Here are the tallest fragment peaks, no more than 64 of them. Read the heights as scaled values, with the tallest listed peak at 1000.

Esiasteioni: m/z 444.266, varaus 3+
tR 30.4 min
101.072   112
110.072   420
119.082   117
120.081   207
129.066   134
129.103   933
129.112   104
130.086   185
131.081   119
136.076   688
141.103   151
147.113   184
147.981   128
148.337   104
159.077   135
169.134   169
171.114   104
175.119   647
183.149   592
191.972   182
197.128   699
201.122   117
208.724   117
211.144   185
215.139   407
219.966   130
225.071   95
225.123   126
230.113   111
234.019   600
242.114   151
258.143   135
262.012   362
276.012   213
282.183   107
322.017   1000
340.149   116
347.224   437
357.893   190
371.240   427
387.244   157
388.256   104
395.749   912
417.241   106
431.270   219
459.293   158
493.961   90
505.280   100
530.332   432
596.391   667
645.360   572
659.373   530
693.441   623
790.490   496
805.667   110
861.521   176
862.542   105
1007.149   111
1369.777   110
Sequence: GTTPLAPPPKPVR
Chance of being right: 0.99
Monoisotopic mass: 1329.7769 Da
Matched intensity: 32%
Cleavages seen: 8 of 12
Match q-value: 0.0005
Neutral mass: 1329.776 Da
Order not fixed by the main ion series: G1-T2, P4-L5, P9-K10, P11-V12
Interpreted peaks:
129.11  imm R
131.08  a2
159.08  b2
175.12  y1
242.11  b3-H2O
282.18  internal PLA
347.22  y6 2+
357.89  y10 3+
371.24  y3
395.75  y7 2+
431.27  y8 2+
596.39  y5
693.44  y6
790.49  y7
861.52  y8

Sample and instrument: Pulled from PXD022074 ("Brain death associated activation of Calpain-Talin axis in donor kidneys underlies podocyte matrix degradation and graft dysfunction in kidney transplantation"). Sample from Homo sapiens. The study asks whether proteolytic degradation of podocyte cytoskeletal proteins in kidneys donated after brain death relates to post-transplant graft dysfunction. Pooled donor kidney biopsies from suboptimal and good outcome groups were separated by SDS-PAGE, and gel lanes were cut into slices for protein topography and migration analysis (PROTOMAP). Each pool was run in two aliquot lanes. Recorded for this sample: run type: fraction series; material: kidney cortex biopsy, pooled; fraction: gel slice 08. Protease: trypsin. Spectrometer: Q Exactive HF.